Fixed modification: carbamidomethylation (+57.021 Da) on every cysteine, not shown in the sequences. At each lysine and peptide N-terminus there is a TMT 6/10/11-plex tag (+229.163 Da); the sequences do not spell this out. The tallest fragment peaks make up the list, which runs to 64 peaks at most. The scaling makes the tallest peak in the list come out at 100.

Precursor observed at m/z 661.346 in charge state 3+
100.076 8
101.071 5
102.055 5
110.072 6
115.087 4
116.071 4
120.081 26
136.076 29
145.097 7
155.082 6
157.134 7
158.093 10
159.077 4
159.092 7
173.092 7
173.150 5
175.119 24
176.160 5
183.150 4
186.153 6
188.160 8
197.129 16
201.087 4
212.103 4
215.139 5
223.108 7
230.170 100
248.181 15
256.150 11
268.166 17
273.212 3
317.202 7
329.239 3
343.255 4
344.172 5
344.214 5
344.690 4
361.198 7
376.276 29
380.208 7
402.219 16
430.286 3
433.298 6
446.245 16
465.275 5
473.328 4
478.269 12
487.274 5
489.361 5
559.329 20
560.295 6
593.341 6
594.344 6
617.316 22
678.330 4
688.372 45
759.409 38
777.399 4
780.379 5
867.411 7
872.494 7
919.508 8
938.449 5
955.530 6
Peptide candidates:
* SELEALTAASYGAQWR (confidence 99%)
Molecular formula: C85[13C]4H137N22[15N]O28
Calculated monoisotopic mass: 1981.0108 Da
Backbone bonds with an ion: 13 of 15
Peak annotations:
100.076 8 ?
101.071 5 immonium Q
102.055 5 immonium E
110.072 6 ?
115.087 4 ?
116.071 4 ?
120.081 26 ?
136.076 29 immonium Y
145.097 7 ?
155.082 6 ?
157.134 7 ?
158.093 10 y1-NH3
159.077 4 ?
159.092 7 immonium W
173.092 7 ?
173.150 5 ?
175.119 24 y1
176.160 5 ?
183.150 4 ?
186.153 6 ?
188.160 8 ?
197.129 16 ?
201.087 4 ?
212.103 4 ?
215.139 5 ?
223.108 7 ?
230.170 100 whole tag
248.181 15 ?
256.150 11 ?
268.166 17 ?
273.212 3 ?
317.202 7 b1
329.239 3 ?
343.255 4 ?
344.172 5 y2-NH3
344.214 5 ?
344.690 4 ?
361.198 7 y2
376.276 29 ?
380.208 7 ?
402.219 16 ?
430.286 3 ?
433.298 6 ?
446.245 16 b2
465.275 5 ?
473.328 4 ?
478.269 12 ?
487.274 5 ?
489.361 5 ?
559.329 20 b3
560.295 6 y4
593.341 6 ?
594.344 6 ?
617.316 22 y5
678.330 4 ?
688.372 45 b4
759.409 38 b5
777.399 4 ?
780.379 5 y6
867.411 7 y7
872.494 7 b6
919.508 8 ?
938.449 5 y8
955.530 6 b7-H2O

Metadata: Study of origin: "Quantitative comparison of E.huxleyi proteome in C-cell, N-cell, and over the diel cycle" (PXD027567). The biological source of the sample is Emiliania huxleyi. The sample was digested using trypsin. MS instrument: Q Exactive HF | fragmentation: HCD.